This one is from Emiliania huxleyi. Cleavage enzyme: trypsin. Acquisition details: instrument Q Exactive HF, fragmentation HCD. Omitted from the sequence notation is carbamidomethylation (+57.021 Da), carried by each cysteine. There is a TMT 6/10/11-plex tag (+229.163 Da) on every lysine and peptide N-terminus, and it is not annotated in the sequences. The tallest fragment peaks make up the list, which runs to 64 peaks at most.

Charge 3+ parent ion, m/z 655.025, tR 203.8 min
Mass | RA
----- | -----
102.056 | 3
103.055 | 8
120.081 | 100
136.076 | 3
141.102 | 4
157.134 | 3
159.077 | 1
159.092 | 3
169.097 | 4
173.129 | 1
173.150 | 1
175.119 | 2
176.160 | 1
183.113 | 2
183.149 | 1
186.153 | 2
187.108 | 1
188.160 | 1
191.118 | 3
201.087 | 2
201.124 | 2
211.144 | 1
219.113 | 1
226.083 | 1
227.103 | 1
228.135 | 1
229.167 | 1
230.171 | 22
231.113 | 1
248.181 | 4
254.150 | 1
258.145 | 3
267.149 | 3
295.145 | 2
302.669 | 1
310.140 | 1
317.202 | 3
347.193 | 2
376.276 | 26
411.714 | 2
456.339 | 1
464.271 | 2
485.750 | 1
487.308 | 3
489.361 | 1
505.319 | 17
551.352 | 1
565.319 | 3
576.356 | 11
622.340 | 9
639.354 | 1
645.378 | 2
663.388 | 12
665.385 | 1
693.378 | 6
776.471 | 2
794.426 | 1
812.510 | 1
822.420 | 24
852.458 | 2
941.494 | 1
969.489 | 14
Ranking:
  SFTGAEFFALSAEK (confidence 99%)
Monoisotopic mass: 1962.0504 Da | Intensity explained: 81% | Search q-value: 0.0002 | Order taken from the database: F8-A9
What each peak is: 120.08 Imm-F, 376.28 y1, 822.42 b6, 230.17 intact tag, 505.32 y2, 969.49 b7, 663.39 y4, 576.36 y3, 622.34 b4, 693.38 b5, 487.31 y2-H2O, 267.15 int. FF-CO, 565.32 b3, 102.06 Imm-E, 191.12 int. FA-CO, 317.20 b1, 201.12 int. LS, 201.09 int. AE, 295.15 int. FF, 464.27 b2, 776.47 y5, 645.38 y4-H2O, 183.11 int. LS-H2O, 665.39 a5, 219.11 int. FA, 941.49 a7, 159.08 int. TG, 794.43 a6, 173.13 int. LS-CO